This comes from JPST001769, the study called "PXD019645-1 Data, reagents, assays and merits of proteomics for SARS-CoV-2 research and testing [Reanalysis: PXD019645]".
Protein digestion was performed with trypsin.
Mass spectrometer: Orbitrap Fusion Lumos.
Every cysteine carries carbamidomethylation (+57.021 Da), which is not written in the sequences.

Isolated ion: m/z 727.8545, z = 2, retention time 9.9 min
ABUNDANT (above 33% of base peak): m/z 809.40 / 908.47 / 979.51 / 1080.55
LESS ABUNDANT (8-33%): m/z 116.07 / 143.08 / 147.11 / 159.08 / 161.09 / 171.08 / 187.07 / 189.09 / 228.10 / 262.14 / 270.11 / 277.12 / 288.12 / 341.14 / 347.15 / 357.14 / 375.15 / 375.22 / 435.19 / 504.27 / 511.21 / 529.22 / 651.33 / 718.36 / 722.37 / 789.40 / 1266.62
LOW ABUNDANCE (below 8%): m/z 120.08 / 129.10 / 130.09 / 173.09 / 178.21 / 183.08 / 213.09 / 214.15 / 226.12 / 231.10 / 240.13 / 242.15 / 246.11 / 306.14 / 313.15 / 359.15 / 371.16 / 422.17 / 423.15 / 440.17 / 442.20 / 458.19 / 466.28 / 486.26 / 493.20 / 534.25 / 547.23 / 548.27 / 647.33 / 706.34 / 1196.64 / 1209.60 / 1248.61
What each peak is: 147.11 y1 | 262.14 y2 | 375.22 y3 | 504.27 y4 | 651.33 y5 | 722.37 y6 | 809.40 y7 | 908.47 y8 | 979.51 y9 | 1080.55 y10 | 1209.60 y11 | 1266.62 y12 | 189.09 b2 | 246.11 b3 | 375.15 b4 | 547.23 b6 | 129.10 y1-H2O | 130.09 y1-NH3 | 486.26 y4-H2O | 1248.61 y12-H2O | 171.08 b2-H2O | 228.10 b3-H2O | 357.14 b4-H2O | 458.19 b5-H2O | 529.22 b6-H2O | 161.09 a2 | 347.15 a4 | 159.08 int TG | 173.09 int TA | 187.07 int GE | 213.09 int ET-H2O | 231.10 int ET | 270.11 int TGE-H2O | 277.12 int FE | 288.12 int TGE | 306.14 int SAF | 359.15 int GETA | 435.19 int SAFE | 120.08 immonium F
Best candidate: STGETAVSAFEIDK
Confidence: very strong, 99%
Elemental formula: C62H99N15O25
Matched intensity: 81%
Bonds covered: 12 of 13
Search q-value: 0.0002
Observed mass: 1453.694 Da
Order not fixed by the main ion series: S1-T2